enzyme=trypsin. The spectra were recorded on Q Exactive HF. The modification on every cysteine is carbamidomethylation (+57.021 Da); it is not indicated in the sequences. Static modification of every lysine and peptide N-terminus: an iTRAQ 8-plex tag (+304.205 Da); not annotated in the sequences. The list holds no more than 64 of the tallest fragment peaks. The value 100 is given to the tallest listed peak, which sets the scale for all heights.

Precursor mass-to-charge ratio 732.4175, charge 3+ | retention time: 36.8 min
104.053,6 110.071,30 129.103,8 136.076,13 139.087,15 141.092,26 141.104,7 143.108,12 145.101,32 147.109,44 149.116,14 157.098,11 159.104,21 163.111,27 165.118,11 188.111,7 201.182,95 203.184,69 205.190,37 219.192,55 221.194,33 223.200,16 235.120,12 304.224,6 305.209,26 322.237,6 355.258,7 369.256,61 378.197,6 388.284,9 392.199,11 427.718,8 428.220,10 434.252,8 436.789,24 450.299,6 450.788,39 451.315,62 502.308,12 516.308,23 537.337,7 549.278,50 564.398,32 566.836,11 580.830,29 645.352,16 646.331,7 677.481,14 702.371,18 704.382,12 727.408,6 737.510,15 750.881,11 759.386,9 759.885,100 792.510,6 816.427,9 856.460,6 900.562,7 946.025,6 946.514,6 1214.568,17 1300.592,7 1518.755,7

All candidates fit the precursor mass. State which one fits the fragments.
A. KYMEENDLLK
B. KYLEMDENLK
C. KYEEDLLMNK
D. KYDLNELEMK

Result: A, KYMEENDLLK. Match counts for b and y ions: 15 for A, 7 for B, 5 for C and 5 for D.

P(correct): 99%
Peak annotations: immonium M (104.053), immonium Y (136.076), cleaved tag (305.209), b1 2+ (369.256), b2 2+ (450.788), y1 (451.315), b3 2+ (516.308), y2 (564.398), b4 2+ (580.830), b5 2+ (645.352), y3 (677.481), b6 2+ (702.371), b1 (737.510), b7-H2O 2+ (750.881), b7 2+ (759.885), y4 (792.510), b8 2+ (816.427), b2 (900.562), b7 (1518.755)